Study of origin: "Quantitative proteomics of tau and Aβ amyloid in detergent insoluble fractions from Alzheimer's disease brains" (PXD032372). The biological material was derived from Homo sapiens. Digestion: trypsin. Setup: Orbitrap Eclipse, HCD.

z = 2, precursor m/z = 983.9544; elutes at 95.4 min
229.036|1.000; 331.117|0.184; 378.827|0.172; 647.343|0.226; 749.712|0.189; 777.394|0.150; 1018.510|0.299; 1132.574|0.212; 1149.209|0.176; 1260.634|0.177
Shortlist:
1. WDEEFEIELEGSQSLR - 60%
Assigned peaks: y6 at 647.343 | y9 at 1018.510 | y11 at 1260.634